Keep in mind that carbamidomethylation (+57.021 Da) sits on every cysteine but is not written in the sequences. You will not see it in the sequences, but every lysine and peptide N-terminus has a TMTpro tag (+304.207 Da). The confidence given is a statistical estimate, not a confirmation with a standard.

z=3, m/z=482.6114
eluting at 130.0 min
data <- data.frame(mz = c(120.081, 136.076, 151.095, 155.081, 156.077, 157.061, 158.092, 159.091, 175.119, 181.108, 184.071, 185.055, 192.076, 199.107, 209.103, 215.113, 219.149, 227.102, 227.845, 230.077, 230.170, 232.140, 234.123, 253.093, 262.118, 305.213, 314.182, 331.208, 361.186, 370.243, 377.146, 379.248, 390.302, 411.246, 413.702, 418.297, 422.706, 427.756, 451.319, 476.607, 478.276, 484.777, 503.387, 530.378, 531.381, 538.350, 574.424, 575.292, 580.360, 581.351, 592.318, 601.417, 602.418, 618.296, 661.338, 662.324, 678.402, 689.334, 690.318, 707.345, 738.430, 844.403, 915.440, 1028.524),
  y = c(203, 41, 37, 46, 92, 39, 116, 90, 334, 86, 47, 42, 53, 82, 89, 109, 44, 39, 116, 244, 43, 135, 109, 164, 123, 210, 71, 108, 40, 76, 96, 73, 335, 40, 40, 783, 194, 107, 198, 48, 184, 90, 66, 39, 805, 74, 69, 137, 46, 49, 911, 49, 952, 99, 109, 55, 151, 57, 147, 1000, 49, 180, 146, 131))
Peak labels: {"y1": 175.119, "y2": 232.140, "y3": 331.208, "y4": 478.276, "y5": 592.318, "y6": 707.345, "y7": 844.403, "y7^2+": 422.706, "y8": 915.440, "y9": 1028.524, "b1": 418.297, "b2": 531.381, "b3": 602.418, "b4^2+": 370.243, "b5^2+": 427.756, "b6^2+": 484.777, "y1-17": 158.092, "y2-17": 215.113, "y3-17": 314.182, "y5-17": 575.292, "y6-17": 690.318, "a1": 390.302, "a2": 503.387, "a3": 574.424, "prec-18^3+": 476.607, "internal AH-28": 181.108, "internal AH": 209.103, "internal N[Deamidated]N": 230.077, "internal NF-28": 234.123, "internal HN[Deamidated]": 253.093, "internal NF": 262.118, "internal NFV": 361.186, "internal N[Deamidated]NF": 377.146, "F immonium": 120.081, "cleaved tag": 305.213}
Best candidate: ILAHN[Deamidated]NFVGR (confidence 99%)
Modified residues: deamidation on N5 | Elemental formula: C59[13C]7H105N17[15N]2O17 | Precursor neutral mass: 1444.812 Da | Residues the ladder does not order: none

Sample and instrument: The origin of the sample is Homo sapiens. Recorded for this sample: method: TMTpro 18-plex, Orbitrap HCD MS2. The digesting enzyme was trypsin. Which fragmentation method? HCD.